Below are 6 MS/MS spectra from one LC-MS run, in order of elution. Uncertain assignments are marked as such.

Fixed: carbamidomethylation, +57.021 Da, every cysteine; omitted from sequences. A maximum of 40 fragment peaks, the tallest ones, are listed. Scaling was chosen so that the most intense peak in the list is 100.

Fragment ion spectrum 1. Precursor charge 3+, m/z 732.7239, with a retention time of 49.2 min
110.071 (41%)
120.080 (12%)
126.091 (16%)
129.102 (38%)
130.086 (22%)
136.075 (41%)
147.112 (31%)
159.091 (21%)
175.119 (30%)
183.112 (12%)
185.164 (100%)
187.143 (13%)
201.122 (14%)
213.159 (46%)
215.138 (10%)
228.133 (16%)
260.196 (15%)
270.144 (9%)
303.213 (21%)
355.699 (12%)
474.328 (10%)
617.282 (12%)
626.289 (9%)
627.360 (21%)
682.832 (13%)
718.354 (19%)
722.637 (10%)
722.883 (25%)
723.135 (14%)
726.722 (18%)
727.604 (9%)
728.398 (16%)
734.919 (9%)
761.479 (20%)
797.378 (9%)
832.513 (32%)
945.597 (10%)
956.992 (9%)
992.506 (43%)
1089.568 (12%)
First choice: IVASSHD(-h2o)HGYTTLATSVTLLK
P(correct): 0.10
Could also be: IVASSHDHGYT(-h2o)TLATSVTLLK, probability 0.05; IVASSHDHGYTT(-h2o)LATSVTLLK, probability 0.05; IVASS(-h2o)HDHGYTTLATSVTLLK, probability 0.05; none of these, probability 0.75
Same sequence; the site is what is uncertain.
Neutral mass: 2195.150 Da
Fragment matches under the best match:
110.071  immonium H
129.102  y1-18
130.086  y1-17
136.075  immonium Y
147.112  y1
183.112  VT-18 internal
185.164  a2
187.143  y3^2+
201.122  VT internal
213.159  b2
215.138  TL internal
260.196  y2
474.328  y4
617.282  b12-18^2+
626.289  b12^2+
682.832  b13^2+
718.354  b14^2+
726.722  prec-18^3+
761.479  y7
832.513  y8
945.597  y9
956.992  y18^2+
992.506  y19^2+

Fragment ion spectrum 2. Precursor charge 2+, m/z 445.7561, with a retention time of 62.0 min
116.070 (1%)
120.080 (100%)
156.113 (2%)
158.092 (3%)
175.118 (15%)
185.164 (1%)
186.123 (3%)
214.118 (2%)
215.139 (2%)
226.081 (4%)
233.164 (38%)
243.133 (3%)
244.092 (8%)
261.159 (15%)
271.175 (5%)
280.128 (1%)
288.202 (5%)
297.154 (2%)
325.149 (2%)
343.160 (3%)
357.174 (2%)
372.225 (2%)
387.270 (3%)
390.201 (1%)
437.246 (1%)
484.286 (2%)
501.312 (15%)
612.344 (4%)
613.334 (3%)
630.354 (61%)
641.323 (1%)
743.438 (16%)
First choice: FLENVIR
P(correct): 0.99
Could also be: -
Intensity explained: 97%
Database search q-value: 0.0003
Protein's organism: Homo sapiens
Neutral mass: 889.498 Da
Stretches of unproven order: none
Fragment matches:
120.080  immonium F
158.092  y1-17
175.118  y1
186.123  NV-28 internal
214.118  NV internal
215.139  LE-28 internal
226.081  EN-18 internal
233.164  a2
243.133  LE internal
244.092  EN internal
261.159  b2
271.175  y2-17
288.202  y2
325.149  ENV-18 internal
343.160  ENV internal
357.174  LEN internal
372.225  y6^2+
387.270  y3
390.201  b3
437.246  prec-17^2+
484.286  y4-17
501.312  y4
612.344  y5-18
613.334  y5-17
630.354  y5
743.438  y6

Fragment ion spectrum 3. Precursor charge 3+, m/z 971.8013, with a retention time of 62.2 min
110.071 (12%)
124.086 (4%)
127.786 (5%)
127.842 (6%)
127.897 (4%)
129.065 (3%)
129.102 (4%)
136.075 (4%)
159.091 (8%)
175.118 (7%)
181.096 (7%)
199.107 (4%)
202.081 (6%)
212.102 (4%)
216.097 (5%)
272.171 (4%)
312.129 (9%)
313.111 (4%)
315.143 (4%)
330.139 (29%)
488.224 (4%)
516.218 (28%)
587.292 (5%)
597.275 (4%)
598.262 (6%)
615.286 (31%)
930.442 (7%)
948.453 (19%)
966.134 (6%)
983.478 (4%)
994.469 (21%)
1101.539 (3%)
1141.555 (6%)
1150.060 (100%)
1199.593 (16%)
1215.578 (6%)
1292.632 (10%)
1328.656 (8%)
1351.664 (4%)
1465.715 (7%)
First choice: NSQWVPTLPNSSHHLD(-h2o)AVPCSTTINR
P(correct): 0.35
Could also be: none of these, probability 0.65
Neutral mass: 2912.382 Da
Fragment matches:
110.071  immonium H
159.091  immonium W
175.118  y1
181.096  PT-18 internal
199.107  PT internal
202.081  b2
212.102  PN internal
216.097  SQ internal
312.129  b3-18
313.111  b3-17
315.143  QW internal
330.139  b3
488.224  a4
516.218  b4
587.292  a5
597.275  b5-18
598.262  b5-17
615.286  b5
930.442  y8-18
948.453  y8
966.134  prec-17^3+
983.478  b18^2+
994.469  y18^2+
1101.539  y20^2+
1141.555  y21-17^2+
1150.060  y21^2+
1199.593  y22^2+
1215.578  y11
1292.632  y23^2+
1328.656  y12
1465.715  y13

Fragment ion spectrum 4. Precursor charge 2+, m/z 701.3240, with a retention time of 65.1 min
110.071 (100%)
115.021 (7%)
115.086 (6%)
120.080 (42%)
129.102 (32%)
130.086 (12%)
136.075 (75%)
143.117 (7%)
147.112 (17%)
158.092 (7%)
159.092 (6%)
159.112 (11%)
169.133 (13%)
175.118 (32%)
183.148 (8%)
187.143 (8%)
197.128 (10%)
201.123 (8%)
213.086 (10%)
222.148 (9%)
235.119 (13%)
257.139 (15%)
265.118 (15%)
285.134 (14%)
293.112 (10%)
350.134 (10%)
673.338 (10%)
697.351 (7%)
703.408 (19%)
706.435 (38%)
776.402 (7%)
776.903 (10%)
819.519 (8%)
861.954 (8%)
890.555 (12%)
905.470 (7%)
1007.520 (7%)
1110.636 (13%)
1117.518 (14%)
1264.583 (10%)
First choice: HFEELETIMD(-h2o)R
P(correct): 0.10
Could also be: HFEELET(-h2o)IMDR, probability 0.10; HFE(-h2o)ELETIMDR, probability 0.05; HFEE(-h2o)LETIMDR, probability 0.05; none of these, probability 0.70
Same sequence; the site is what is uncertain.
Neutral mass: 1400.633 Da
Fragment matches under the best match:
110.071  immonium H
120.080  immonium F
158.092  y1-17
175.118  y1
257.139  a2
285.134  b2
1117.518  y9
1264.583  y10

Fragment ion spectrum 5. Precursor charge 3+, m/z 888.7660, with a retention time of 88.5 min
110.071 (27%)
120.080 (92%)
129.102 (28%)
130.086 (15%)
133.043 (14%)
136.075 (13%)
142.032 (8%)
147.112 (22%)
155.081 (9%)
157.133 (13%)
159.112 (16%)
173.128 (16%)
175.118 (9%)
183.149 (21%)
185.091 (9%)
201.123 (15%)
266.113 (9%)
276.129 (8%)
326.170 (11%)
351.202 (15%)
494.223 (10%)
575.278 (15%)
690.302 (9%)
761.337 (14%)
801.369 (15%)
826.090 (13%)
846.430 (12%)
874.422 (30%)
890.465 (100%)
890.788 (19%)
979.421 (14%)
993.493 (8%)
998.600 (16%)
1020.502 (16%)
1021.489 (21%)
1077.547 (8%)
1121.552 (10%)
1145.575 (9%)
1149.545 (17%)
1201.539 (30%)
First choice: EGPIDLGACNQD(-h2o)DWISAVRPVIEK
P(correct): 0.20
Could also be: EGPIDLGACNQDD(-h2o)WISAVRPVIEK, probability 0.20; none of these, probability 0.60
Same sequence; the site is what is uncertain.
Neutral mass: 2663.276 Da
Fragment matches under the best match:
129.102  y1-18
130.086  y1-17
133.043  immonium C(cam)
147.112  y1
266.113  b3-18
494.223  b5-18
998.600  y9
1020.502  y18^2+

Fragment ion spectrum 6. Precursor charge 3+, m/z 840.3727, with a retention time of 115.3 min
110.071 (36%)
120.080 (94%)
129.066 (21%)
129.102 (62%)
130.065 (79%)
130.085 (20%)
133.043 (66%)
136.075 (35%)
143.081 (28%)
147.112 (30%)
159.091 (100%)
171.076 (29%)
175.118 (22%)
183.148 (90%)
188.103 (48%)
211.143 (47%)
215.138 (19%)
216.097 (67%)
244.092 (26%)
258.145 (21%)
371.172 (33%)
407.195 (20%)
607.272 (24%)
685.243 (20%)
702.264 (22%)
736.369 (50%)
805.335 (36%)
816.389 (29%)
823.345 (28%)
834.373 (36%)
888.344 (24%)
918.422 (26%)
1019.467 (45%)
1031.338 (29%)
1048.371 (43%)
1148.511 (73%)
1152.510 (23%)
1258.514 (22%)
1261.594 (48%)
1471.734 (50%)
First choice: NTGDADQWCPLLETLTD(-h2o)AEMEK
P(correct): 0.45
Could also be: NTGDADQWCPLLETLT(-h2o)DAEMEK, probability 0.40
Same sequence; the site is what is uncertain.
Protein's organism: Homo sapiens
Neutral mass: 2518.096 Da
Fragment matches under the best match:
129.102  y1-18
130.085  y1-17
133.043  immonium C(cam)
147.112  y1
159.091  immonium W
183.148  PL-28 internal
188.103  a2
211.143  PL internal
215.138  TL internal
216.097  b2
244.092  DQ internal
258.145  y2-18
371.172  CPL internal
407.195  y3
607.272  y5
685.243  b7-17
702.264  b7
736.369  y13^2+
805.335  y7
816.389  y14^2+
834.373  prec-18^3+
888.344  b8
918.422  y8
1019.467  y9
1048.371  b9
1148.511  y10
1152.510  y20^2+
1258.514  b11
1261.594  y11
1471.734  y13

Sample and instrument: Sample organism: Homo sapiens. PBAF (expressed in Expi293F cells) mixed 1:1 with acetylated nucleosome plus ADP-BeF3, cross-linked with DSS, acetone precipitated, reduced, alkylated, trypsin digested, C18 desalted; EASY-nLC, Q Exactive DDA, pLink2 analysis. Experimental condition: strain: Expi293F; material: purified recombinant PBAF complex bound to acetylated nucleosome; treatment: DSS cross-linking with ADP-BeF3. The enzyme used for digestion was trypsin. MS instrument: Q Exactive | fragmentation: HCD.